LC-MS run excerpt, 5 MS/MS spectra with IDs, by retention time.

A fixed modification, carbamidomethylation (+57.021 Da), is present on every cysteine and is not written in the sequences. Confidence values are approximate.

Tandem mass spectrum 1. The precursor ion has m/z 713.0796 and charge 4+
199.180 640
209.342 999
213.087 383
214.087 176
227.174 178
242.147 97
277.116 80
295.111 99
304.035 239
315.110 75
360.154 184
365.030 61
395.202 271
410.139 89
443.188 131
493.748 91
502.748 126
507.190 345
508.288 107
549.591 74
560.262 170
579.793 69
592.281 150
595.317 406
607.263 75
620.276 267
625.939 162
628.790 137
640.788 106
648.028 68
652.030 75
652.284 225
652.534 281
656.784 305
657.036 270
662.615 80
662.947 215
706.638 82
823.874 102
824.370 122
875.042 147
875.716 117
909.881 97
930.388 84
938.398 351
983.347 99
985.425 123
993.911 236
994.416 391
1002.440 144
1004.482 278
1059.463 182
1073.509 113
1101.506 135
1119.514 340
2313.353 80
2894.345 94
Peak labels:
199.180,a2
213.087,PD internal
227.174,b2
242.147,IQ internal
277.116,FE internal
295.111,FM[+15.9949] internal
360.154,PDF internal
395.202,y3
410.139,DFM[+15.9949] internal
493.748,y10-H2O++
502.748,y10++
507.190,PDFM[+15.9949] internal
508.288,y4
549.591,y15+++
560.262,y11++
595.317,y5
620.276,y12-NH3++
625.939,y18+++
628.790,y12++
823.874,y15++
824.370,y15++ isotope
875.042,y24+++
909.881,y17++
938.398,y18++
993.911,b18-NH3++
994.416,b18-NH3++ isotope
1002.440,b18++
1004.482,y10
1059.463,b20++
1101.506,y11-H2O
1119.514,y11
Candidate: IIPDFM[+15.9949]IQGGDFENHN[+0.9840]GTGGHSIYGR - 0.90
Modifications: oxidation on M6 and deamidation on N16
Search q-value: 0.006

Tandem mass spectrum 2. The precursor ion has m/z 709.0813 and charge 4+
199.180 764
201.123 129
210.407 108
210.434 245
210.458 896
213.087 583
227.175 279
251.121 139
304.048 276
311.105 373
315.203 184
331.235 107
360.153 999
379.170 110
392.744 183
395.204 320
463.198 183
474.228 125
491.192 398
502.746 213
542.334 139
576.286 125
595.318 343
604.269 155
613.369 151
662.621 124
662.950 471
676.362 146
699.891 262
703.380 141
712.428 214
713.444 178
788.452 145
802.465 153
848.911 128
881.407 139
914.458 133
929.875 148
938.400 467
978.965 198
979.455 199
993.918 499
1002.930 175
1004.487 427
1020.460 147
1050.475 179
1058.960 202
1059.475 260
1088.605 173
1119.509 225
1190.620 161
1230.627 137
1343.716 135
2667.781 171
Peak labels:
199.180,a2
227.175,b2
360.153,PDF internal
395.204,y3
491.192,PDFM internal
502.746,y10++
595.318,y5
929.875,y18-NH3++
938.400,y18++
993.918,y19-NH3++
1004.487,y10
1050.475,y20-NH3++
1058.960,y20++
1119.509,y11
Candidate: IIPDFMIQGGDFENHN[+0.9840]GTGGHSIYGR - 0.90
Modifications: deamidation on N16
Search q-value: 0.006

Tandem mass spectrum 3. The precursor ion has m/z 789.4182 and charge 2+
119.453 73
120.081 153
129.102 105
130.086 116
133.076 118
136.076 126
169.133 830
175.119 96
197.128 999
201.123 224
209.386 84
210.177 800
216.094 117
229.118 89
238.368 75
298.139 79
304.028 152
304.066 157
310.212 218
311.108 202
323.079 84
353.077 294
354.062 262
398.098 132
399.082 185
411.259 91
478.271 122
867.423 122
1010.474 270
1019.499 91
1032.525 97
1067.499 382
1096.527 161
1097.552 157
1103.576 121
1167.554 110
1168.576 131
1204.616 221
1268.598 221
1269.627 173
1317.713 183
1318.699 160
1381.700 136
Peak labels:
129.102,y1-H2O
130.086,y1-NH3
169.133,a2
197.128,b2
310.212,b3
411.259,b4
478.271,y4
867.423,y7
1096.527,y9
1103.576,y10-CH4SO
1167.554,y10
1204.616,y11-CH4SO
1268.598,y11
1381.700,y12
Candidate: PVITATQM[+15.9949]LESMIK - 0.85; else none of these - 0.15
Modifications: oxidation on M8
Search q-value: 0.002

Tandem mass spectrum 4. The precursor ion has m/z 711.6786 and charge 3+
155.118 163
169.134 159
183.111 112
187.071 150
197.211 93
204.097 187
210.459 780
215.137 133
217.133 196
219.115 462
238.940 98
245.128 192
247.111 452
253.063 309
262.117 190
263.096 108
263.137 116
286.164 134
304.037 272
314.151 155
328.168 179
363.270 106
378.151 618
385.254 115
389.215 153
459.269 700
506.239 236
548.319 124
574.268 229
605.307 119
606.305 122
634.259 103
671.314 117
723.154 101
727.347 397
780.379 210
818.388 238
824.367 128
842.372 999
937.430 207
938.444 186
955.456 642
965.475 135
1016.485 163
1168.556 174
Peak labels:
183.111,b2-CH4SO
217.133,PF-CO internal
219.115,a2
245.128,PF internal
247.111,b2
262.117,FN internal
314.151,b3-CH4SO
328.168,VMP internal
378.151,b3
389.215,y4
506.239,PFFN internal
574.268,b5
605.307,PFFNV internal
671.314,b6
727.347,y8
780.379,y15++
818.388,b7
824.367,y9-H2O
842.372,y9
938.444,y10-NH3
955.456,y10
965.475,b8
1168.556,y12
Candidate: M[+15.9949]VMPVPFFNVIN[+0.9840]GGSHAGNK - 0.98
Modifications: oxidation on M1 and deamidation on N12
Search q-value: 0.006

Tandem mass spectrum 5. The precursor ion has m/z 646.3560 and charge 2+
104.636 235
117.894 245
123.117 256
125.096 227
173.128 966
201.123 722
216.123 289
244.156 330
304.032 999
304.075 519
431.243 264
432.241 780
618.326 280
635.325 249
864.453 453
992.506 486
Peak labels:
173.128,a2
201.123,b2
432.241,y4
618.326,y5
864.453,y7
992.506,y8
Candidate: SIVQVFWGLDK - 0.99
Modifications: none
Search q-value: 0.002

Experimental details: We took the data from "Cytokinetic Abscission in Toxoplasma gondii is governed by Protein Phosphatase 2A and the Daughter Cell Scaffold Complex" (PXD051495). The sample comes from Toxoplasma gondii. Proteolytic enzyme: trypsin. The data come from Q Exactive HF.